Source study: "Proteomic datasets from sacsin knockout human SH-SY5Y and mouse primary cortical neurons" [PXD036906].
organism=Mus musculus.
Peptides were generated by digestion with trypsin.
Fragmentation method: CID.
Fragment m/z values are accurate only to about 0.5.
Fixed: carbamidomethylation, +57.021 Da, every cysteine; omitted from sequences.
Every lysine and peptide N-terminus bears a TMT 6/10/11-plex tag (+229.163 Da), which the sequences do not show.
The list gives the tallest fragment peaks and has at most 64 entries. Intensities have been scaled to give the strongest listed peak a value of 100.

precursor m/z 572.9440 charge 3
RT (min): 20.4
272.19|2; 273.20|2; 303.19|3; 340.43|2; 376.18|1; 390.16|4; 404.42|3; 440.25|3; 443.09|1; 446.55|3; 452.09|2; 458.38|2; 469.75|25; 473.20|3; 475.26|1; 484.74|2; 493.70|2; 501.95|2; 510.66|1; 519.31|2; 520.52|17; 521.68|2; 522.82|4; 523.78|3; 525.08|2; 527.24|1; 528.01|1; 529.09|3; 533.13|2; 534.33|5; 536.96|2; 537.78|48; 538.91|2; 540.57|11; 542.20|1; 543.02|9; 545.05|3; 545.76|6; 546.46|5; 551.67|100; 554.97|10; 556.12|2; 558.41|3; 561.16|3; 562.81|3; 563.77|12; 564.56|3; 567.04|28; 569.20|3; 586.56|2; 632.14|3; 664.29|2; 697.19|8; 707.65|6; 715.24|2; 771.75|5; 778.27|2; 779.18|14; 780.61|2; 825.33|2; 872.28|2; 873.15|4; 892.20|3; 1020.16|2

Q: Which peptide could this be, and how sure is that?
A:
1) SEM(+15.99)ADLQQEHQR [firm, 99%]

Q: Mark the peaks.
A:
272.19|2 n/a; 273.20|2 n/a; 303.19|3 y2; 340.43|2 n/a; 376.18|1 n/a; 390.16|4 n/a; 404.42|3 n/a; 440.25|3 y3; 443.09|1 n/a; 446.55|3 n/a; 452.09|2 n/a; 458.38|2 n/a; 469.75|25 y7++; 473.20|3 n/a; 475.26|1 n/a; 484.74|2 n/a; 493.70|2 n/a; 501.95|2 n/a; 510.66|1 n/a; 519.31|2 n/a; 520.52|17 n/a; 521.68|2 n/a; 522.82|4 n/a; 523.78|3 n/a; 525.08|2 n/a; 527.24|1 n/a; 528.01|1 n/a; 529.09|3 n/a; 533.13|2 n/a; 534.33|5 n/a; 536.96|2 n/a; 537.78|48 n/a; 538.91|2 n/a; 540.57|11 n/a; 542.20|1 n/a; 543.02|9 n/a; 545.05|3 n/a; 545.76|6 n/a; 546.46|5 n/a; 551.67|100 n/a; 554.97|10 n/a; 556.12|2 n/a; 558.41|3 n/a; 561.16|3 n/a; 562.81|3 y9++; 563.77|12 n/a; 564.56|3 n/a; 567.04|28 precursor-H2O+++; 569.20|3 y4; 586.56|2 n/a; 632.14|3 n/a; 664.29|2 n/a; 697.19|8 y5; 707.65|6 n/a; 715.24|2 n/a; 771.75|5 n/a; 778.27|2 n/a; 779.18|14 b5; 780.61|2 n/a; 825.33|2 y6; 872.28|2 n/a; 873.15|4 n/a; 892.20|3 n/a; 1020.16|2 n/a

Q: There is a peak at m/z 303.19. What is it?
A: mz=303.19; ion=y2; description=the last 2 residues (QR), charge 1+